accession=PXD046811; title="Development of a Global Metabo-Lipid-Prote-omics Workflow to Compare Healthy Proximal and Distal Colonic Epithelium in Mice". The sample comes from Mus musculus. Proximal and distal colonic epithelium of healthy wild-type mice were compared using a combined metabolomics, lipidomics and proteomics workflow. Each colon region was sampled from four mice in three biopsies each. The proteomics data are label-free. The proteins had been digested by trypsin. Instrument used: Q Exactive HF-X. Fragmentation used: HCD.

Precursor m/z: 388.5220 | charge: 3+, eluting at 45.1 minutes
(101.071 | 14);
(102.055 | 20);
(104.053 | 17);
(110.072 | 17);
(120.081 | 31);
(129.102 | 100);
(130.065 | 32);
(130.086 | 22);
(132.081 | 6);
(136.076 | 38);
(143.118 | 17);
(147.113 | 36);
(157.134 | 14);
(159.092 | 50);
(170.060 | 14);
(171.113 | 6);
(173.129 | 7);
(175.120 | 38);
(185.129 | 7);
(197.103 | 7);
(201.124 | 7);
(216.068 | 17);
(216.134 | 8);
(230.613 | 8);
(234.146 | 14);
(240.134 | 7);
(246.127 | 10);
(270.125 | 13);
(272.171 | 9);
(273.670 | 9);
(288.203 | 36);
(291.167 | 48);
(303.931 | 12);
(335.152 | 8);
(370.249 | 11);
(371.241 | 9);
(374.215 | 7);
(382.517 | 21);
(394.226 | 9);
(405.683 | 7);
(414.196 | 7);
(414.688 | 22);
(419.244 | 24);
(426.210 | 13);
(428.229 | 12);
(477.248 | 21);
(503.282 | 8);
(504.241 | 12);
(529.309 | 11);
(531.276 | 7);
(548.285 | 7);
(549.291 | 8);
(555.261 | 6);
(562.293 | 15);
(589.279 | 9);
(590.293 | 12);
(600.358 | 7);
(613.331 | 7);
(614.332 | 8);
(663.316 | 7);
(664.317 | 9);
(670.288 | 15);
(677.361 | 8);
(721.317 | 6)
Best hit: QWKEDWGSK (very strong, 99%)
Calculated monoisotopic mass: 1162.5407 Da; Matched intensity: 40%; Protein: Harmonin (Ush1c, E9QMN1); Location: 373-381; Measured neutral mass: 1162.544 Da; Residues whose order the peaks leave open: Q1-K3, E4-D5
Labelled peaks:
- a1+, 101.071
- immonium E, 102.055
- y1-H2O+, 129.102
- y1-NH3+, 130.086
- y1+, 147.113
- immonium W, 159.092
- y2-H2O+, 216.134
- y4-NH3++, 230.613
- y2+, 234.146
- y3+, 291.167
- b5-H2O++, 335.152
- p-H2O+++, 382.517
- b3-NH3+, 426.210
- y4+, 477.248
- b4-NH3+, 555.261
- b5-NH3+, 670.288
- y6+, 721.317
Probable co-eluting peptide: KQLQDEMLR/3 at m/z 387.54, with y1+ 175.120, y2+ 288.203, b3+ 370.249, y3+ 419.244, y4+ 548.285, b5+ 613.331, y5+ 663.316